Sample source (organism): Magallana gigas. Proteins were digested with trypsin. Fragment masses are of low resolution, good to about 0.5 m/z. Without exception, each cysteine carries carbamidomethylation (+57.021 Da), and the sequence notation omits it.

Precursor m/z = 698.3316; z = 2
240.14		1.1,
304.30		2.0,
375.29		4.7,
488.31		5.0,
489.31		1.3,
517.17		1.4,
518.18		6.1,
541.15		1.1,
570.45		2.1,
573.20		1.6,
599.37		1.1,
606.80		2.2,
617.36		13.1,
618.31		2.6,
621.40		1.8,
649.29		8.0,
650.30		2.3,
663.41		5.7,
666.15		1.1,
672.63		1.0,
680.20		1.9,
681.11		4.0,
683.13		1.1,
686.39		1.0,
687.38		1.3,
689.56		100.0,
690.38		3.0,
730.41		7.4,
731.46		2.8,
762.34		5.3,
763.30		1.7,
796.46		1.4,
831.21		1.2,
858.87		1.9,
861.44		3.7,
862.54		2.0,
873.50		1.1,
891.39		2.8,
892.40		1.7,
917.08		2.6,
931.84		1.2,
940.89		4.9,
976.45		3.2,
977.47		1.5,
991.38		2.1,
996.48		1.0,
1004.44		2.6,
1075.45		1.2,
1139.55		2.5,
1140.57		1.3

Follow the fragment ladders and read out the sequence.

Precursor m/z = 698.3316, charge = 2+, neutral mass = 1394.649 Da.

For the y series, read from the C-terminus and start from water plus a proton (19.018):
y? 375.29: +356.27 = unidentified residues
y? 488.31: +113.02 = L/I
y? 617.36: +129.05 = E
y? 730.41: +113.05 = L/I
y? 861.44: +131.03 = M
y? 976.45: +115.01 = D
y? 1139.55: +163.10 = Y
Delta (MH+ - last y): 256.11 = maybe K/Q + K/Q

What the steps support is {256.11}YDMLEL{356.27}; they leave the rest open. Mass does not tell L from I, so L stands for either.

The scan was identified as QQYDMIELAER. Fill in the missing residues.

Gap 256.11 -> QQ (256.117)
Gap 356.27 -> AER (356.181)
Total: 1394.650 Da calculated, 1394.649 Da from the precursor.

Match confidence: firm, 99%
Peaks accounted for: 375.29 -> y(3), 488.31 -> y(4), 489.31 -> y(4) isotope, 518.18 -> b(4)-NH3, 570.45 -> y(9) 2+, 617.36 -> y(5), 618.31 -> y(5) isotope, 649.29 -> b(5)-NH3, 650.30 -> b(5)-NH3 isotope, 689.56 -> prec-H2O 2+, 730.41 -> y(6), 731.46 -> y(6) isotope, 762.34 -> b(6)-NH3, 763.30 -> b(6)-NH3 isotope, 861.44 -> y(7), 862.54 -> y(7) isotope, 891.39 -> b(7)-NH3, 892.40 -> b(7)-NH3 isotope, 976.45 -> y(8), 977.47 -> y(8) isotope, 1004.44 -> b(8)-NH3, 1139.55 -> y(9), 1140.57 -> y(9) isotope